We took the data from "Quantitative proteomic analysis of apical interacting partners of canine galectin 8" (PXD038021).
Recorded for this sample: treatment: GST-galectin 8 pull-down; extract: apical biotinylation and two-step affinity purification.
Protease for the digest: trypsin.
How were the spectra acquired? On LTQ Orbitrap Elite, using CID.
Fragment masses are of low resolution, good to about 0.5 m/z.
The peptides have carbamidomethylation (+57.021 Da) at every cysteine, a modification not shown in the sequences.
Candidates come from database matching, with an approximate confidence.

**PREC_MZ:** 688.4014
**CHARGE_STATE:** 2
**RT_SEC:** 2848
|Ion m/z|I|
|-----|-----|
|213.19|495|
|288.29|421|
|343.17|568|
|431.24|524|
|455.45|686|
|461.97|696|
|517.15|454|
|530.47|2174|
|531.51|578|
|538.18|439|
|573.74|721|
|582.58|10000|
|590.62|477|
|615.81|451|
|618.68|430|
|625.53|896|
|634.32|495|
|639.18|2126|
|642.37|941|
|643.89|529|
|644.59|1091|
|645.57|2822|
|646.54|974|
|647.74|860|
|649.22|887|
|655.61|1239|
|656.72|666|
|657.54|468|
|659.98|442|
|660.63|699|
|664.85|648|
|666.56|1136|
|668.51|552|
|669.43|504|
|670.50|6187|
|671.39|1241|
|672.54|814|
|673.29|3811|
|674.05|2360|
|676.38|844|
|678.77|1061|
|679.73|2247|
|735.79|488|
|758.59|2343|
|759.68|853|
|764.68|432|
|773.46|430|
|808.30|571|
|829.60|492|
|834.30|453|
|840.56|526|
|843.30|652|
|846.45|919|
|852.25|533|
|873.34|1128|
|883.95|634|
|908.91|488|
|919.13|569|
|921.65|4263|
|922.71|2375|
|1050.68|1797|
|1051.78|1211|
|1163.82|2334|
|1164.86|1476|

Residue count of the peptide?
It contains 11 residues.

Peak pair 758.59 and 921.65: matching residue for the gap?
The step is 163.06; tyrosine (Y) has residue mass 163.06 and matches it.

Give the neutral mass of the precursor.
1374.788 Da, obtained as 2 × (m/z − 1.00728).

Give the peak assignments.
  582.58 y9²⁺
  921.65 y7
  645.57 y5
  922.71 y7 M+1
  758.59 y6
  1163.82 y9
  679.73 precursor-H2O²⁺
  530.47 y4
  639.18 y10²⁺
  1050.68 y8
  1164.86 y9 M+1
  1051.78 y8 M+1
  646.54 y5 M+1
  846.45 b7
  759.68 y6 M+1
  455.45 b4
  531.51 y4 M+1
  213.19 b2
  829.60 b7-NH3
  288.29 y2

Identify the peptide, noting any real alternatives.
VILEYIDNKLR - near certain

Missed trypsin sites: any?
1, namely after K9.

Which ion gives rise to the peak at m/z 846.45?
Peak at m/z 846.45, assigned b7: the first 7 residues (VILEYID), charge 1+.